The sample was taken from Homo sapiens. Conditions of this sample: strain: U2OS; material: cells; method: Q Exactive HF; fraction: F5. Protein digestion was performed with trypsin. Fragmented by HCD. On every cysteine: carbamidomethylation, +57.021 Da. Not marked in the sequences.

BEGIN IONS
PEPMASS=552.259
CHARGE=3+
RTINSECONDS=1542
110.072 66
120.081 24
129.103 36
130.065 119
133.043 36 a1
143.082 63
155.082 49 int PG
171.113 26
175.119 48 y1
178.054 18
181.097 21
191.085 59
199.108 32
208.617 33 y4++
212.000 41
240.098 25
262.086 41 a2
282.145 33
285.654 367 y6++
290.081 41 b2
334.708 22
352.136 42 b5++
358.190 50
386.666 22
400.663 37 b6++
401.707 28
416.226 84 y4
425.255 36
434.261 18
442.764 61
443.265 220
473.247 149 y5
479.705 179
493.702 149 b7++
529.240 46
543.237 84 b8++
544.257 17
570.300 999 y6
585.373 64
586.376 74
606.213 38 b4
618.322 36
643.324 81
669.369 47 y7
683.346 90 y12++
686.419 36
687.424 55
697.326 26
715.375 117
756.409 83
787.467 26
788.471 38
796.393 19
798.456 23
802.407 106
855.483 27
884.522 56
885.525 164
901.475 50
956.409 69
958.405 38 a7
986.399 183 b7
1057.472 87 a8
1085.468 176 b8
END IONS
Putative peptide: CECRPPWVPGPSGR
How sure: almost certain, 99%
Also possible: -
Modifications: only the fixed ones; Elemental formula: C70H107N23O20S2; Protein: Latent-transforming growth factor beta-binding protein 3 (LTBP3, Q9NS15); Position in protein: 1106-1119; Protein's organism: Homo sapiens; Order not fixed by the main ion series: C1-E2, C3-R4, P11-G13